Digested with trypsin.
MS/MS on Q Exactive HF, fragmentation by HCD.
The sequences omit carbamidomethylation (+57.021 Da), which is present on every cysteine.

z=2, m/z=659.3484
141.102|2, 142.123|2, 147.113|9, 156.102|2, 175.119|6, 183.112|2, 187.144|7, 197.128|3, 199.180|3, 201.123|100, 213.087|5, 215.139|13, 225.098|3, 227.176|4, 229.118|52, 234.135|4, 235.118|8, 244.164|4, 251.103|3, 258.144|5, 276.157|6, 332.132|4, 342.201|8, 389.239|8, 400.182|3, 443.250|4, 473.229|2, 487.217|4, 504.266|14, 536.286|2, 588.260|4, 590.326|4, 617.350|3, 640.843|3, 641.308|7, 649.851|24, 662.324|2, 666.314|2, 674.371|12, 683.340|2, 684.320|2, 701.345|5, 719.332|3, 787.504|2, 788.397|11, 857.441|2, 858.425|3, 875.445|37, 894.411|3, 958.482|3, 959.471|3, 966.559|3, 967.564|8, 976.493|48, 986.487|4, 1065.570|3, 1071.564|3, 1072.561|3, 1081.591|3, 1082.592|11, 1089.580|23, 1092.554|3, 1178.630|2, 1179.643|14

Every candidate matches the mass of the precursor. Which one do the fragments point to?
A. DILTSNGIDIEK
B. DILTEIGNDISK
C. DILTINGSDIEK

A (DILTSNGIDIEK). b and y ions matched to peaks: 13 for A, 7 for B and 10 for C.

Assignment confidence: 99%
Labelled peaks: y1 (147.113) | y2 (276.157) | y3 (389.239) | y4 (504.266) | y5 (617.350) | y6 (674.371) | y8 (875.445) | y9 (976.493) | y10 (1089.580) | b2 (229.118) | b3 (342.201) | b4 (443.250) | b7 (701.345) | y2-H2O (258.144) | y8-H2O (857.441) | y8-NH3 (858.425) | y9-H2O (958.482) | y9-NH3 (959.471) | y10-H2O (1071.564) | y10-H2O++ (536.286) | b7-H2O (683.340) | b7-NH3 (684.320) | a2 (201.123) | int. LT-CO (187.144) | int. LT-H2O (197.128) | int. IL-CO (199.180) | int. LT (215.139) | int. IL (227.176) | int. NGID (400.182) | y10-H2O isotope (1072.561)